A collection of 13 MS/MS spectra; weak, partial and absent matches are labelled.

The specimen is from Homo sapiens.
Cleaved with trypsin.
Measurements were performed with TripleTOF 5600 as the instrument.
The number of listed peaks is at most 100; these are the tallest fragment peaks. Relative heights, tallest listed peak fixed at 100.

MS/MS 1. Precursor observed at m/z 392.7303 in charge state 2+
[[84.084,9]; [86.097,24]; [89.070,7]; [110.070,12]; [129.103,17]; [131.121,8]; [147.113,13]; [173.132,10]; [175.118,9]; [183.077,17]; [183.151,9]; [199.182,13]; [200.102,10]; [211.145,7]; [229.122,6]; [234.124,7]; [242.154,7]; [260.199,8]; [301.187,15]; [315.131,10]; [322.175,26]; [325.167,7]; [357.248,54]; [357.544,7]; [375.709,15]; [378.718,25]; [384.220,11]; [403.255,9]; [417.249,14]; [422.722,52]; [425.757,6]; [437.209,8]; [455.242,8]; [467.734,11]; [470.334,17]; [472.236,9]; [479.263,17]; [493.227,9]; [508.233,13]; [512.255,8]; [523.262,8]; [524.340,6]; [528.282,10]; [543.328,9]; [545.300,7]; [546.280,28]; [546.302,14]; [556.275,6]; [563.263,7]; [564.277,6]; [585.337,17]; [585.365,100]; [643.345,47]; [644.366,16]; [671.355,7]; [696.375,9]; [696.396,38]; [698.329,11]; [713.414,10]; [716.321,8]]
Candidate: AQDLPLK
Est. probability: 0.99
Alternative assignments: -
Organism: Homo sapiens; Order not shown by the fragments: none
Peak assignments:
- 147.11: y1 +K
- 260.20: y2 +L
- 357.25: y3 +P
- 470.33: y4 +L
- 585.37: y5 +D
- 713.41: y6 +Q
- 200.10: b2 +AQ
- 315.13: b3 +D
- 129.10: y1-H2O
- 696.40: y6-NH3
- 183.08: b2-NH3
- 508.23: b5-NH3
- 384.22: p-NH3²⁺
- 86.10: L/I immonium

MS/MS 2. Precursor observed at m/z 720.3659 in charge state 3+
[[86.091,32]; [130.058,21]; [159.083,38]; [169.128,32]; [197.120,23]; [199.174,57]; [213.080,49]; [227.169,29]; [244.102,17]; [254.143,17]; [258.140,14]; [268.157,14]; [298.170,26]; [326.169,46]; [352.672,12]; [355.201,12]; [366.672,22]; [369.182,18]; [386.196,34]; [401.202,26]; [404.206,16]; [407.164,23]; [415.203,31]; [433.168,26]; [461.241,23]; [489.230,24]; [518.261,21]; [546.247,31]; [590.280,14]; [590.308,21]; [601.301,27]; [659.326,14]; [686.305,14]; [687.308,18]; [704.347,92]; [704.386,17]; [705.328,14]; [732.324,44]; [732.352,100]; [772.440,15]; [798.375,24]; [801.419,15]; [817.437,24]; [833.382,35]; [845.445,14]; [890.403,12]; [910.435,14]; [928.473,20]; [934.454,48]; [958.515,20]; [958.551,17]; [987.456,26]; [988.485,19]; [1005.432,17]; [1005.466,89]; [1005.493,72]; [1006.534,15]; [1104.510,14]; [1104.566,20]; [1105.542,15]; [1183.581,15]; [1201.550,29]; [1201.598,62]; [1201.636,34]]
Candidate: LLPDIYGWPVATENWEQK
Est. probability: 0.90
Alternative assignments: -
Organism: Homo sapiens; Order not shown by the fragments: L1-W8, A11-T12, N14-W15, E16-K18
Peak assignments:
- 404.21: y3 +EQK
- 704.35: y5 +NW
- 352.67: y5²⁺
- 833.38: y6 +E
- 1005.47: y8 +AT
- 1104.51: y9 +V
- 1201.60: y10 +P
- 601.30: y10²⁺
- 958.52: b8
- 258.14: y2-NH3
- 386.20: y3-H2O
- 687.31: y5-NH3
- 987.46: y8-H2O
- 1183.58: y10-H2O
- 401.20: int. VATE

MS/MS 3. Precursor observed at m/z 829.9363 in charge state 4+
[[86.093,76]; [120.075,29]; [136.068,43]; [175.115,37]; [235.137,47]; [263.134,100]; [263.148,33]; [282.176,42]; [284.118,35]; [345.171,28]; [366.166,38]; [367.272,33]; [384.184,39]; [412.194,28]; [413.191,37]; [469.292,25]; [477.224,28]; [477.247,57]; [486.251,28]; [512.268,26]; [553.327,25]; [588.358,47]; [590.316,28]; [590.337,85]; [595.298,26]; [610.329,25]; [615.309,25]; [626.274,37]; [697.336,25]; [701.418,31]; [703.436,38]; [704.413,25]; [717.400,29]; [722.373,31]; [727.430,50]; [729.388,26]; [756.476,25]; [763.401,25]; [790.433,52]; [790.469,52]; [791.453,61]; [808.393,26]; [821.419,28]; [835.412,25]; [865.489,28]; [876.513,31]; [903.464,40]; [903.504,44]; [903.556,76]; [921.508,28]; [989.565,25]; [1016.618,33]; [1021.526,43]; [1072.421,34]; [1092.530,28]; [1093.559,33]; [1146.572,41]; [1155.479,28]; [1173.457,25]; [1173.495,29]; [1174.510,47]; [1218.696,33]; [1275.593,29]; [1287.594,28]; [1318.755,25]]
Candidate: EATALFYGPAAPASGALPEGQVDSLLSIISSQR
Est. probability: 0.60
Alternative assignments: -
Peak assignments:
- 175.12: y1 +R
- 477.25: y4 +SSQ
- 590.32: y5 +I
- 790.43: y7 +SI
- 903.50: y8 +L
- 1016.62: y9 +L
- 921.51: y17²⁺
- 486.25: b5
- 1092.53: b11
- 284.12: b3-H2O
- 615.31: b6-H2O
- 835.41: b8-H2O

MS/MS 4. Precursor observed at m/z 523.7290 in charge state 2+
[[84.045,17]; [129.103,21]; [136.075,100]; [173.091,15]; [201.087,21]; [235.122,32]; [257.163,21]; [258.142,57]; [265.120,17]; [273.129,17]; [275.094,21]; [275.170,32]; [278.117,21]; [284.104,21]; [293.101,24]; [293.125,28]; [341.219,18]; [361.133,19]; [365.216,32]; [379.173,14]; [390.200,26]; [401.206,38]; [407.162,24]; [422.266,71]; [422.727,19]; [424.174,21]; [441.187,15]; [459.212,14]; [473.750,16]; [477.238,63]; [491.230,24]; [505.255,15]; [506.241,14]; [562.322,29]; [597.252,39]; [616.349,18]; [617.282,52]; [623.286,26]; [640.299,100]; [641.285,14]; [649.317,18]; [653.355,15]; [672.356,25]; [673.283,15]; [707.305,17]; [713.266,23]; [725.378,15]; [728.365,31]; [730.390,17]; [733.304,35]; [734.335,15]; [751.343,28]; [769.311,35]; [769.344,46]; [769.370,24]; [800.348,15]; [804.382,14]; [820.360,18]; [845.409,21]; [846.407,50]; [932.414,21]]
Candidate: GGYEYSDQK
Est. probability: 0.99
Alternative assignments: -
Organism: Homo sapiens; Order not shown by the fragments: Q8-K9
Peak assignments:
- 275.17: y2 +QK
- 390.20: y3 +D
- 477.24: y4 +S
- 640.30: y5 +Y
- 769.34: y6 +E
- 932.41: y7 +Y
- 278.12: b3 +GGY
- 407.16: b4 +E
- 129.10: y1-H2O
- 257.16: y2-H2O
- 258.14: y2-NH3
- 459.21: y4-H2O
- 623.29: y5-NH3
- 751.34: y6-H2O
- 84.05: E-H2O immonium
- 136.08: Y immonium

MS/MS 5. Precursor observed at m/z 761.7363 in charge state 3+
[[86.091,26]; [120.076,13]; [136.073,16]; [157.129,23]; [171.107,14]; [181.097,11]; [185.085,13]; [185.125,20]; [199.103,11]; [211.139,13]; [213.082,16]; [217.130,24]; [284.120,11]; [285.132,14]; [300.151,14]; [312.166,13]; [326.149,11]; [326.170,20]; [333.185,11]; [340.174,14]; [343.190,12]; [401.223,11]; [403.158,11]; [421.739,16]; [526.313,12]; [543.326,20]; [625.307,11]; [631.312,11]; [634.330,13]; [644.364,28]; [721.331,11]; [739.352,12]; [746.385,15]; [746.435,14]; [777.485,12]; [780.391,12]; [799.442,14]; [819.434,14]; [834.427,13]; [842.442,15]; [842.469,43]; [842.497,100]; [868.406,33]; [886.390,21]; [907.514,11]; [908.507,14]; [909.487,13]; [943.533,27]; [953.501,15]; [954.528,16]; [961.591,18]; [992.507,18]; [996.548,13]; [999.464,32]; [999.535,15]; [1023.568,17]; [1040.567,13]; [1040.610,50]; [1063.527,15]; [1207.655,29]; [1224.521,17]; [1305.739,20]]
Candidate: FPLDYYSIPFPTPTTPLTGR
Est. probability: 0.90
Alternative assignments: -
Organism: Homo sapiens; Order not shown by the fragments: F1-S7, P9-F10, P13-T14, P16-L17, T18-R20
Peak assignments:
- 333.19: y3 +TGR
- 543.33: y5 +PL
- 644.36: y6 +T
- 842.47: y8 +PT
- 421.74: y8²⁺
- 943.53: y9 +T
- 1040.57: y10 +P
- 886.39: b7
- 999.46: b8 +I
- 634.33: y12-NH3²⁺
- 217.13: a2
- 300.15: int. TPT
- 326.17: int. PLD
- 136.07: Y immonium

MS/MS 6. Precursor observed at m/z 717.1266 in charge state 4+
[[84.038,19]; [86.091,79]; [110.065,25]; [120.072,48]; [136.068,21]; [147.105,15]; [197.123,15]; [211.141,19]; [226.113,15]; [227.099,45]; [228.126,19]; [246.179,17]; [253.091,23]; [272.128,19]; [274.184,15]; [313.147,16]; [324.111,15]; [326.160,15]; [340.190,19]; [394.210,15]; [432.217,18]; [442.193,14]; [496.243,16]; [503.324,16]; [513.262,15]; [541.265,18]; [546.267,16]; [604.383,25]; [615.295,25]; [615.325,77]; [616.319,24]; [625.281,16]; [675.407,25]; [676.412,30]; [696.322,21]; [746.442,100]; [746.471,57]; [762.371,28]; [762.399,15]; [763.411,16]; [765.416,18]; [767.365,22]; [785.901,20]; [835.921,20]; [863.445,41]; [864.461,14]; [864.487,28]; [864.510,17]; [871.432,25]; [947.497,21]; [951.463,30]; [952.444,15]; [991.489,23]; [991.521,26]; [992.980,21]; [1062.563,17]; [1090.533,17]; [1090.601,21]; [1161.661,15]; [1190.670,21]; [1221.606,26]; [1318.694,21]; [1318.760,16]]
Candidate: LPIPESQVITINPELPVEEAAEDYAK
Est. probability: 0.90
Alternative assignments: -
Organism: Homo sapiens; Order not shown by the fragments: L1-Q7, I9-E19, D23-K26
Peak assignments:
- 496.24: y4
- 625.28: y5 +E
- 313.15: y5²⁺
- 696.32: y6 +A
- 767.37: y7 +A
- 765.42: b7
- 864.49: b8 +V
- 992.98: y18-NH3²⁺

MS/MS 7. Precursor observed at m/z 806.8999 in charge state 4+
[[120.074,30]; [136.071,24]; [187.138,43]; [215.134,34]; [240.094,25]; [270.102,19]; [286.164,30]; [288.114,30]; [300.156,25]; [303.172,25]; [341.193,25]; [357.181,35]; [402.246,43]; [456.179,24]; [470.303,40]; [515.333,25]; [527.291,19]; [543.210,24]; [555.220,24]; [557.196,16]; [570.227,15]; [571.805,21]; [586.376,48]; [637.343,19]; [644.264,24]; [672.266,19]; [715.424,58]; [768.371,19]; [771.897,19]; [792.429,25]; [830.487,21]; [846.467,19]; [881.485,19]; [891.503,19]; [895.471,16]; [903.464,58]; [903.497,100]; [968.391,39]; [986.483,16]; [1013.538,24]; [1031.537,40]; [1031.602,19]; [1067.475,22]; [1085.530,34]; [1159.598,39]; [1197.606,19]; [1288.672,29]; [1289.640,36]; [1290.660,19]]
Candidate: TLAALPDQDSFYDVTDALEQQGMEALVQR
Est. probability: 0.90
Alternative assignments: -
Organism: Homo sapiens; Order not shown by the fragments: T1-L5, P6-E19, Q28-R29
Peak assignments:
- 303.17: y2 +QR
- 402.25: y3 +V
- 515.33: y4 +L
- 586.38: y5 +A
- 715.42: y6 +E
- 846.47: y7 +M
- 903.46: y8 +G
- 1031.54: y9 +Q
- 1159.60: y10 +Q
- 470.30: b5
- 1013.54: y9-H2O
- 792.43: b8-H2O
- 300.16: int. DAL
- 456.18: int. PDQD
- 543.21: int. PDQDS

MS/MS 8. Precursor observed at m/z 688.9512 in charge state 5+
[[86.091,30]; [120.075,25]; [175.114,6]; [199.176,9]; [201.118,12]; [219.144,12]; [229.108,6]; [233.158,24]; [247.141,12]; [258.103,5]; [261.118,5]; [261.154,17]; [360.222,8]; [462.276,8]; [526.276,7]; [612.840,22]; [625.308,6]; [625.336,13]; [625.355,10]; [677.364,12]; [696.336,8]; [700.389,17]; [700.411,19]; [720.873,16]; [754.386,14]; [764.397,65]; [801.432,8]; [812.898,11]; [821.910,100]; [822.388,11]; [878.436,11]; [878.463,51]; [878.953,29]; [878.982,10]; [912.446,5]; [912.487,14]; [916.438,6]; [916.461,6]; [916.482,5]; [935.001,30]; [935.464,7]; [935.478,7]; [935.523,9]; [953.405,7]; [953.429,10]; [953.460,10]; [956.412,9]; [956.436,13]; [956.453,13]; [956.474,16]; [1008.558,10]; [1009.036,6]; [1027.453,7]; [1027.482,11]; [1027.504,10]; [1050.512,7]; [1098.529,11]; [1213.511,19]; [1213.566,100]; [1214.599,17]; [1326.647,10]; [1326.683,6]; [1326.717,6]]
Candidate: YPPPAVESDAADIVFLIDSSEGVRPDGFAHIR
Est. probability: 0.90
Alternative assignments: -
Organism: Homo sapiens; Order not shown by the fragments: Y1-A5, S8-D9, V14-F15, G22-R24, P25-D26, G27-R32
Peak assignments:
- 700.39: y6
- 912.49: y8 +PD
- 612.84: y11²⁺ +GVR
- 677.36: y12²⁺ +E
- 720.87: y13²⁺ +S
- 764.40: y14²⁺ +S
- 821.91: y15²⁺ +D
- 878.44: y16²⁺ +I
- 935.00: y17²⁺ +L
- 526.28: b5
- 625.34: b6 +V
- 754.39: b7 +E
- 956.44: b9 +SD
- 1027.48: b10 +A
- 1098.53: b11 +A
- 1213.57: b12 +D
- 1326.65: b13 +I
- 812.90: y15-H2O²⁺
- 462.28: int. PPPAV

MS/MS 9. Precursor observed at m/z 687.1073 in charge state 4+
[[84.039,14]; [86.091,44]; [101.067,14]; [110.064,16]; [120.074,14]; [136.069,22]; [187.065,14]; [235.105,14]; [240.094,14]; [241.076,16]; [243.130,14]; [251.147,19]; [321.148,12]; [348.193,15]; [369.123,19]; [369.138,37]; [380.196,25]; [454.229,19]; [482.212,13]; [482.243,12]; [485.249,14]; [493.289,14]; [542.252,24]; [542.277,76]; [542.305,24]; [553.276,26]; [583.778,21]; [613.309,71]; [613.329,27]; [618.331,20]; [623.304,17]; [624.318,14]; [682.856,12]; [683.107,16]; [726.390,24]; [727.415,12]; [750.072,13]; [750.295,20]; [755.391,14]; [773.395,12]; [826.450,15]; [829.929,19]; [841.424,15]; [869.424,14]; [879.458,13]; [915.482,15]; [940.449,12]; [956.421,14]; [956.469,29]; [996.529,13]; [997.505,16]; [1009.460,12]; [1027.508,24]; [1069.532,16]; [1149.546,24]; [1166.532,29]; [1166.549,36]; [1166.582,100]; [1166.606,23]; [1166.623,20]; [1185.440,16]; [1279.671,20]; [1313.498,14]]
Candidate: QEQLAAIYAVLEHLPEANHNSLER
Est. probability: 0.90
Alternative assignments: -
Organism: Homo sapiens; Order not shown by the fragments: Q1-A9, L11-H13, P15-E16, N20-R24
Peak assignments:
- 618.33: y5
- 755.39: y6 +H
- 869.42: y7 +N
- 940.45: y8 +A
- 1166.55: y10 +PE
- 583.78: y10²⁺
- 1279.67: y11 +L
- 829.93: y14²⁺ +LEH
- 879.46: y15²⁺ +V
- 1149.55: y10-NH3
- 240.09: b2-H2O
- 369.14: b3-NH3
- 553.28: b5-NH3
- 623.30: b6-H2O
- 682.86: p-NH3⁴⁺
- 683.11: p-NH3⁴⁺ 13C

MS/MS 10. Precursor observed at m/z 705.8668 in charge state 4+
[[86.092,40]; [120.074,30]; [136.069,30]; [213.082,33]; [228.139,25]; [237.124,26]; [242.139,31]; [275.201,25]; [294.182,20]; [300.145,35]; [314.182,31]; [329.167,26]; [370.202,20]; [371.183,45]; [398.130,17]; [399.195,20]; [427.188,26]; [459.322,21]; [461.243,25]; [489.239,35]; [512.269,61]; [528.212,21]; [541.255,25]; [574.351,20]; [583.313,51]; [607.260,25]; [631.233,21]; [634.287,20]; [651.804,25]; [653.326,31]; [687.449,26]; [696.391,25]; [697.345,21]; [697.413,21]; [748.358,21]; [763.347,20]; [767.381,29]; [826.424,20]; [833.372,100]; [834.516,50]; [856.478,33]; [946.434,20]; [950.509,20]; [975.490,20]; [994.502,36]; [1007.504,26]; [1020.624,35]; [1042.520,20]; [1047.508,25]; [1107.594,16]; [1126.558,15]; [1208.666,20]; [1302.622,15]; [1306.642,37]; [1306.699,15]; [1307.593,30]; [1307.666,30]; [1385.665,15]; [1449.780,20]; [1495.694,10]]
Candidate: VGATYFMTYHTVLQTSADFIDALKK
Est. probability: 0.90
Alternative assignments: -
Organism: Homo sapiens; Order not shown by the fragments: V1-A3, T4-V12, L13-Q14, S16-D18, A22-K25
Peak assignments:
- 459.32: y4
- 574.35: y5 +D
- 687.45: y6 +I
- 834.52: y7 +F
- 1107.59: y10 +SAD
- 1208.67: y11 +T
- 1449.78: y13 +LQ
- 228.14: b3 +VGA

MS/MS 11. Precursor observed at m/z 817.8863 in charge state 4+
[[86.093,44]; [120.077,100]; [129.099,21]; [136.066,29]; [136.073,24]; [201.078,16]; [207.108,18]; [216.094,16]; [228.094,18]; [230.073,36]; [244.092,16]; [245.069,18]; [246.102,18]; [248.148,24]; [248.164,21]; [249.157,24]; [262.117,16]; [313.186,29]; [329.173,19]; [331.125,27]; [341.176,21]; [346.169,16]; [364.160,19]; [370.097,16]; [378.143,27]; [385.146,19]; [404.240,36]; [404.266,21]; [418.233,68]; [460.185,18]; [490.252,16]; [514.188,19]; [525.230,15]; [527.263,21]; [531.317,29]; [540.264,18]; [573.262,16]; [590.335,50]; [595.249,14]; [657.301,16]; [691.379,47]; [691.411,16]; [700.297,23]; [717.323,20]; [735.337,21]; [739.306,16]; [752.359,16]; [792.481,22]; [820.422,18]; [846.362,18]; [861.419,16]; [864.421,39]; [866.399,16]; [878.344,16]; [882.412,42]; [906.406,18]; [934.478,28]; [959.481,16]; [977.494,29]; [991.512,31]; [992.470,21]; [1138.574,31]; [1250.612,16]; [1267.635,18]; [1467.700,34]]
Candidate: SGTIFDNFLITNDEAYAEEFGNETWGVTK
Est. probability: 0.90
Alternative assignments: -
Organism: Homo sapiens; Order not shown by the fragments: S1-N7, L9-Y16, A17-E18, W25-V27, T28-K29
Peak assignments:
- 248.16: y2 +TK
- 590.34: y5 +WGV
- 691.38: y6 +T
- 820.42: y7 +E
- 934.48: y8 +N
- 991.51: y9 +G
- 1138.57: y10 +F
- 1267.64: y11 +E
- 1467.70: y13 +AE
- 735.34: b7
- 882.41: b8 +F
- 228.09: b3-H2O
- 717.32: b7-H2O
- 977.49: b9-H2O

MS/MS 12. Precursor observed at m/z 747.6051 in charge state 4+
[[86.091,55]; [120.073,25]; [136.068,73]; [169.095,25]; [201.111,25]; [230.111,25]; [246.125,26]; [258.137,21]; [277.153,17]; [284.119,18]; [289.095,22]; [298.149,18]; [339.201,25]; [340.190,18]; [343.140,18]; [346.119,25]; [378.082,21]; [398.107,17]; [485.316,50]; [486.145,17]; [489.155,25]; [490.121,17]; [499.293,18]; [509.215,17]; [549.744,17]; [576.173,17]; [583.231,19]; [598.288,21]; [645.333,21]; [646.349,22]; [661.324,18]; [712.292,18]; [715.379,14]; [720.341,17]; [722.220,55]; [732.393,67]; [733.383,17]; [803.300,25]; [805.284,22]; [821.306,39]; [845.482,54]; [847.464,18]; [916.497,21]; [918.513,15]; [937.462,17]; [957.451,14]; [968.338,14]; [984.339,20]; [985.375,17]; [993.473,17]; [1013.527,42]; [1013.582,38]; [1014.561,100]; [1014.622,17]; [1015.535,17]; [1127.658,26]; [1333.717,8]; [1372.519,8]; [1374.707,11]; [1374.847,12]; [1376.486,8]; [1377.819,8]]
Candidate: QC(+57.02)GC(+57.02)SEVYLDC(+57.02)LQTFLPALSC(+57.02)PLQK
Est. probability: 0.90
Alternative assignments: -
Organism: Homo sapiens; Order not shown by the fragments: Q1-C2, C4-E6, L9-C11, L12-L16, A18-S20, P22-K25
Peak assignments:
- 485.32: y4
- 645.33: y5 +C(+57.02)
- 916.50: y8 +ALS
- 1013.53: y9 +P
- 661.32: y22⁴⁺
- 289.10: b2 +QC(+57.02)
- 346.12: b3 +G
- 722.22: b6 +C(+57.02)SE
- 821.31: b7 +V
- 984.34: b8 +Y
- 1372.52: b11 +LDC(+57.02)
- 937.46: y16-NH3²⁺
- 339.20: int. PLQ

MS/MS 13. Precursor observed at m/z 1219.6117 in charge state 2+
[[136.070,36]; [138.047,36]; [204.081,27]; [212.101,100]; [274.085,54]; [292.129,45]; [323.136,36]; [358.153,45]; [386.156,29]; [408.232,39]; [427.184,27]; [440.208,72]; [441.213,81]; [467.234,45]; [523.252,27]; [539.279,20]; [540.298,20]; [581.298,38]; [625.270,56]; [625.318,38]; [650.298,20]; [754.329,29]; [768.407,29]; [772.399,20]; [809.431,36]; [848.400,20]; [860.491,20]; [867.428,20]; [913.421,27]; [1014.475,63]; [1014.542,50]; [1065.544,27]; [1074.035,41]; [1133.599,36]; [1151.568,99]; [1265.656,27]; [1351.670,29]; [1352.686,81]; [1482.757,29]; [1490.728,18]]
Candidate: YQPNIDVQESIHFLESEFSR
Est. probability: 0.90
Alternative assignments: -
Organism: Homo sapiens; Order not shown by the fragments: Y1-Q2, P3-E9, S10-I11, E15-R20
Peak assignments:
- 754.33: y6
- 867.43: y7 +L
- 1014.48: y8 +F
- 1151.57: y9 +H
- 1351.67: y11 +SI
- 1074.04: y18²⁺
- 292.13: b2 +YQ